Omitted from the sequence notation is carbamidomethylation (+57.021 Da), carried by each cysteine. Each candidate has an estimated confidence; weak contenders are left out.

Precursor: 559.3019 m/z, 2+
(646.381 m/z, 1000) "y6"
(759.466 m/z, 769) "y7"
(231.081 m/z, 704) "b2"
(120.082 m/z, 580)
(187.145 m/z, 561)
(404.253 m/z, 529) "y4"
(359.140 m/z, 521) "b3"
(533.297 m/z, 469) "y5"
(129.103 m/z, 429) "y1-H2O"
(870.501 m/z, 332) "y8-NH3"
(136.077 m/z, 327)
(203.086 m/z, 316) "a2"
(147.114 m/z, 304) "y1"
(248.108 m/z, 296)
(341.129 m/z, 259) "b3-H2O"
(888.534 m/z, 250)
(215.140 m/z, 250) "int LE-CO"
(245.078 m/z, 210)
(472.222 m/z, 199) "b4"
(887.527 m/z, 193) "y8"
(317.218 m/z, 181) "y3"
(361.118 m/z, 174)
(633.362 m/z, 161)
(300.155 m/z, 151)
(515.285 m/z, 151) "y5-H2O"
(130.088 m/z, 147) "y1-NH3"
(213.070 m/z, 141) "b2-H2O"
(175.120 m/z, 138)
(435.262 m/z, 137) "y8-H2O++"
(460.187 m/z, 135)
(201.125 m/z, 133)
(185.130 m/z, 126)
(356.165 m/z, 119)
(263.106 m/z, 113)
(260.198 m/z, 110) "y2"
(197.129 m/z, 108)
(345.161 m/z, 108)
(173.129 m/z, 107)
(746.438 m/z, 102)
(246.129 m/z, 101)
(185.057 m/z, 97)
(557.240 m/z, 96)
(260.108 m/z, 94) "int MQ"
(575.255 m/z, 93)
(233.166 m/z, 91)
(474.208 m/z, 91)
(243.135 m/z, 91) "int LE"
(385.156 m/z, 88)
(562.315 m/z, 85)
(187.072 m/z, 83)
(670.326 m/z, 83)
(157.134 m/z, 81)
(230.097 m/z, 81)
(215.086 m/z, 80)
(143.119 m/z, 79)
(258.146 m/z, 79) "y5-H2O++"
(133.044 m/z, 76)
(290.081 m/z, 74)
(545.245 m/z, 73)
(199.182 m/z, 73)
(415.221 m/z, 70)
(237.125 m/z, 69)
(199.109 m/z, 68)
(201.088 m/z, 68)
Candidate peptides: {"(+27.99)-AMQLLESGLK": "probable, 85%", "another sequence or form": "unlikely, 15%"}
Modified residues: formylation on the N-terminus
Calculated monoisotopic mass: 1116.5849 Da
Precursor error: +3.9 ppm
Backbone bonds with an ion: 8 of 9
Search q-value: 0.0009

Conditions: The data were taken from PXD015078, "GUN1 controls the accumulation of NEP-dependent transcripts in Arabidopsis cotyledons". Species: Arabidopsis thaliana. Conditions of this sample: strain: Col-0; genotype: wild type; material: seedlings (cotyledons); treatment: lincomycin; time: 6 days after sowing; extract: soluble protein fraction. Digestion of the proteins employed trypsin. Spectra from Q Exactive.